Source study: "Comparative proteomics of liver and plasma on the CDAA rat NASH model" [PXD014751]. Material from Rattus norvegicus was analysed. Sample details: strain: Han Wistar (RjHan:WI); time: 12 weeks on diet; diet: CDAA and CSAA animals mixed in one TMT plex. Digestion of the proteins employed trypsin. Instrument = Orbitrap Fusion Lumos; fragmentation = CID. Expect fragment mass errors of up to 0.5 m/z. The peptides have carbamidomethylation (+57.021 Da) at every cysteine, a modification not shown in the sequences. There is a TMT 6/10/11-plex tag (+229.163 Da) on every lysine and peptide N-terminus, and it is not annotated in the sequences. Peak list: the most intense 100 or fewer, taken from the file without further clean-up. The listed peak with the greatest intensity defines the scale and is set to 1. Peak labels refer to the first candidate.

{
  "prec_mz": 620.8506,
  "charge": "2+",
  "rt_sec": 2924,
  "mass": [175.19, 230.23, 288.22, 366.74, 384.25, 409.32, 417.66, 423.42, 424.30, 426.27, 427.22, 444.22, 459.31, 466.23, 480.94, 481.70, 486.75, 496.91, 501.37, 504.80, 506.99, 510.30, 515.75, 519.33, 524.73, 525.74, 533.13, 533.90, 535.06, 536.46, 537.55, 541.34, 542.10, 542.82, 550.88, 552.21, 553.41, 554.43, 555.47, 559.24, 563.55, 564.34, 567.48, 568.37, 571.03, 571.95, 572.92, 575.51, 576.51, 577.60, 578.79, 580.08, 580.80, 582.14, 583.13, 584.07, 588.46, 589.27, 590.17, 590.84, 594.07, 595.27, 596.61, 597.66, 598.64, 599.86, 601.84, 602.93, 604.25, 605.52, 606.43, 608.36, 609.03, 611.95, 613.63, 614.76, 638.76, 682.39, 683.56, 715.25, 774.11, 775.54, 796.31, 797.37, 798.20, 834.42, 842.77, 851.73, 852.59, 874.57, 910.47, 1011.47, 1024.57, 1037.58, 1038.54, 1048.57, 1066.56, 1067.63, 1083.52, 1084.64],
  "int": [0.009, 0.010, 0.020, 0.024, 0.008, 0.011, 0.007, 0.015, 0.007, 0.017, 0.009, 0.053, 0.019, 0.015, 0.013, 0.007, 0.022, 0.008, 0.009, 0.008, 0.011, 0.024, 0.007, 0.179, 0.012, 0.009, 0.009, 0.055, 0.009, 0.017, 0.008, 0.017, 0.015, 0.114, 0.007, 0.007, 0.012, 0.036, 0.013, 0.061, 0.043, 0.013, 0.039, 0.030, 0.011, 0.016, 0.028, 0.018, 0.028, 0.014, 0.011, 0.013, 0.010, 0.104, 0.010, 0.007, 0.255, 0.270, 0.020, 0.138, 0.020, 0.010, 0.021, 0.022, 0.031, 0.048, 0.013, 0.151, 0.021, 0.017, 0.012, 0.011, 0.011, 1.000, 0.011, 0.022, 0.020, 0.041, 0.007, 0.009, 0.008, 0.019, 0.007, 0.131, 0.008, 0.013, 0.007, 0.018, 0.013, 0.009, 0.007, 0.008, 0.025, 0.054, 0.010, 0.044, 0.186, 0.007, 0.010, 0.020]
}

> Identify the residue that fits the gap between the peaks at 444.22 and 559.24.
The gap comes to 115.02. The residue that fits is aspartate (D), residue mass 115.03.

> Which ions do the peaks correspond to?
{"611.95": "parent-H2O²⁺", "1066.56": "b7", "797.37": "b5", "559.24": "y4", "444.22": "y3", "1048.57": "b7-H2O", "682.39": "b4", "798.20": "b5 iso1", "1067.63": "b7 iso1", "683.56": "b4 iso1"}

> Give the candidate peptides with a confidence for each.
1. HVSEDLRR	95%

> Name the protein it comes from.
Epiplakin 1 (Eppk1, A0A8I6AHY5), residues 2434 to 2441.

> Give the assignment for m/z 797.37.
That's b5 at m/z 797.37, in other words the first 5 residues (HVSED), charge 1+.

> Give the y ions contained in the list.
y3 and y4.

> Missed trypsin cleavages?
1 left uncut: after R7.